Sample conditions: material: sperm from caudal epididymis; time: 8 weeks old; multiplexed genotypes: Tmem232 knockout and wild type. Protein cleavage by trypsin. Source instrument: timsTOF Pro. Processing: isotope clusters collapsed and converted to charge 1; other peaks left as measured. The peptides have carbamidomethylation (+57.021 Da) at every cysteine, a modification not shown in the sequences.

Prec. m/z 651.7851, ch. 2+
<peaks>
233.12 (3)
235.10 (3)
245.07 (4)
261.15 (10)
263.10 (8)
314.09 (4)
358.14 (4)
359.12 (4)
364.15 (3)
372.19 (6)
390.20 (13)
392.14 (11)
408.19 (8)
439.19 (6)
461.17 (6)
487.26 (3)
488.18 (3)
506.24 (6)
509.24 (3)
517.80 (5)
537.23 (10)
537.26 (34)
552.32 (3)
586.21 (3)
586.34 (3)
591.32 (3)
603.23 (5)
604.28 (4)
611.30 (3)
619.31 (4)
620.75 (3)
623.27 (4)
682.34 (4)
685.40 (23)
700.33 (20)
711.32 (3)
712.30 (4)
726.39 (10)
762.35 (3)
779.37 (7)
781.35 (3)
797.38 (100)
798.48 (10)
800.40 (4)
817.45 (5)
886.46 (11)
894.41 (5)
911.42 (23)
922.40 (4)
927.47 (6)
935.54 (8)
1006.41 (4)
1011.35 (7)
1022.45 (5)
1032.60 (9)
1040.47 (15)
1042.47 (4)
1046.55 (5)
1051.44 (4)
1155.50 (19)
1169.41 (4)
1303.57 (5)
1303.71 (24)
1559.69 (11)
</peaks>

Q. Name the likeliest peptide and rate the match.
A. FDENPYFENK (confidence 99%)

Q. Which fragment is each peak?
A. 261.15 is y2, 390.20 is y3, 537.26 is y4, 700.33 is y5, 797.38 is y6, 911.42 is y7, 1040.47 is y8, 1155.50 is y9, 263.10 is b2, 392.14 is b3, 603.23 is b5, 372.19 is y3-H2O, 779.37 is y6-H2O, 894.41 is y7-NH3, 1022.45 is y8-H2O, 488.18 is b4-H2O, 586.21 is b5-NH3, 235.10 is a2, 364.15 is a3, 359.12 is DEN internal, 408.19 is PYF internal, 537.23 is PYFE internal

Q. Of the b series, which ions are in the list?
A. b2, b3 and b5.

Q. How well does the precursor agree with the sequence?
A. From the calculated m/z, 651.7855, an error of -0.6 ppm follows.

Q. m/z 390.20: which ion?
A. The signal at m/z 390.20 corresponds to y3, namely the last 3 residues (ENK), charge 1+.

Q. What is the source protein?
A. Protein SET (Set, Q9EQU5), residues 140 to 149 (shared; other genes: 1).